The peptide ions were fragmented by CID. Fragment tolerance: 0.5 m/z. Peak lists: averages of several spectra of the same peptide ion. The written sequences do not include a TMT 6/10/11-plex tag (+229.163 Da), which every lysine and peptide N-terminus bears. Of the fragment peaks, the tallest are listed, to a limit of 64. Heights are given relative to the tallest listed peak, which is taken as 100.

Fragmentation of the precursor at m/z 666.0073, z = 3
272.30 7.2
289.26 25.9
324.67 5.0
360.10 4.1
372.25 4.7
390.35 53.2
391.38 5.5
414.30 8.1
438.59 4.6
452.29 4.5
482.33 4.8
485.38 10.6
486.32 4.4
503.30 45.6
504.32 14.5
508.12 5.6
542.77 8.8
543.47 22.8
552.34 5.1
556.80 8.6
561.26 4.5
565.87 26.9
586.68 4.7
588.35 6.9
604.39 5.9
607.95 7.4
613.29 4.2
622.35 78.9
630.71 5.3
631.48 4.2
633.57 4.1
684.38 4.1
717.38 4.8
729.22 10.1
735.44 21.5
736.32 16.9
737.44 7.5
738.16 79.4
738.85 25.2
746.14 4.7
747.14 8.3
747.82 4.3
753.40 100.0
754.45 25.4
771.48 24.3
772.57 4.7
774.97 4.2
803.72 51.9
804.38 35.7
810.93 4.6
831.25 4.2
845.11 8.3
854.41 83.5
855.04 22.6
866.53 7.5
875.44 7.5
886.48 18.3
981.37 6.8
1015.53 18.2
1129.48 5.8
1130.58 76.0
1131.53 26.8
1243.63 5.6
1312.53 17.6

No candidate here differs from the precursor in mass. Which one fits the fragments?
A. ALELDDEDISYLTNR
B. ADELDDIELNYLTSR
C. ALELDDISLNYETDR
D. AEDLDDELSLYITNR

Final answer: A, ALELDDEDISYLTNR. Matched ions (b and y): 14 for A, 4 for B, 6 for C and 5 for D.

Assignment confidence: 99%
Matched peaks: 289.26: y(2), 372.25: y(3)-18, 390.35: y(3), 391.38: y(3) 13C, 414.30: b(2), 482.33: y(8)-18^2, 485.38: y(4)-18, 503.30: y(4), 504.32: y(4) 13C, 543.47: b(3), 556.80: b(8)-18^2, 565.87: b(8)^2, 604.39: y(10)-18^2, 622.35: b(9)^2, 735.44: y(6)-18, 738.85: b(11)-18^2 or b(11)-17^2, 753.40: y(6), 754.45: y(6) 13C, 771.48: b(5), 772.57: b(5) 13C, 803.72: b(12)^2, 854.41: b(13)^2, 866.53: y(7), 886.48: b(6), 1015.53: b(7), 1130.58: b(8), 1131.53: b(8) 13C, 1243.63: b(9)